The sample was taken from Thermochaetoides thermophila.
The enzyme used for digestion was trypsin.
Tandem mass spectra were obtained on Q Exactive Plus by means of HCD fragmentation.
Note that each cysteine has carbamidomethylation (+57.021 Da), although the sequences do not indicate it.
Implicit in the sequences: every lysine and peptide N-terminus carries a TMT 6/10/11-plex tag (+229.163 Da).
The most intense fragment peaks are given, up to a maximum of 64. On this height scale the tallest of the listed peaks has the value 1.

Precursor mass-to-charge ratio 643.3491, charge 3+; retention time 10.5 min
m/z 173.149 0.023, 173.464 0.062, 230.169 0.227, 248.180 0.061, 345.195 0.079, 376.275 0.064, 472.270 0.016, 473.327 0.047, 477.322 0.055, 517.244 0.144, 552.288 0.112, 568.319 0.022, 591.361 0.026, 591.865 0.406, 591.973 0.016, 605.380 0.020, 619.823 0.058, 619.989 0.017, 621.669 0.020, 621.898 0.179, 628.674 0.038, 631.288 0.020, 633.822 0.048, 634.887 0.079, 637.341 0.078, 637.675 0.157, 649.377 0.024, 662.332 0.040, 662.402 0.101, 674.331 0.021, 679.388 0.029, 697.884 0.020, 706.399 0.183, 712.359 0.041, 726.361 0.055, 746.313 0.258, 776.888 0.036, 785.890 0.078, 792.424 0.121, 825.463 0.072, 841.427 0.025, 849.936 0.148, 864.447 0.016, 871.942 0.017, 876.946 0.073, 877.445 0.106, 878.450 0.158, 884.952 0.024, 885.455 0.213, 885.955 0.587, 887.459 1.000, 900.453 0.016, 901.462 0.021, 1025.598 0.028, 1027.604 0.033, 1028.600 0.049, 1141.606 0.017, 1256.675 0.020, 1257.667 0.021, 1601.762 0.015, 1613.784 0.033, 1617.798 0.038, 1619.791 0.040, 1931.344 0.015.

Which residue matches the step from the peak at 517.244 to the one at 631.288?
The gap is 114.044, which matches asparagine (N), residue mass 114.043.

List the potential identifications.
DGDNDKYGQTK (confidence 0.99)

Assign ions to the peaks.
| m/z | ion |
|---|---|
| 591.87 | y6²⁺ |
| 746.31 | b5 |
| 230.17 | cleaved tag |
| 706.40 | y8²⁺ |
| 637.68 | p-NH3³⁺ |
| 517.24 | b3 |
| 792.42 | y10²⁺ |
| 552.29 | b6²⁺ |
| 662.40 | y4 |
| 345.20 | b1 |
| 637.34 | p-H2O³⁺ |
| 825.46 | y5 |
| 376.28 | y1 |
| 477.32 | y2 |
| 726.36 | b9²⁺ |
| 633.82 | b7²⁺ |
| 662.33 | b8²⁺ |
| 776.89 | b10²⁺ |
| 649.38 | y7²⁺ |
| 605.38 | y3 |
| 697.88 | y8-NH3²⁺ |
| 631.29 | b4 |

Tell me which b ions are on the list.
b1, b3, b4, b5, b6, b7, b8, b9 and b10.

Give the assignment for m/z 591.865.
The ion y6²⁺ accounts for m/z 591.865: the last 6 residues (KYGQTK), charge 2+.

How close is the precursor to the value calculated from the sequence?
That is an error of 0.0 ppm, since the calculated m/z is 643.3491.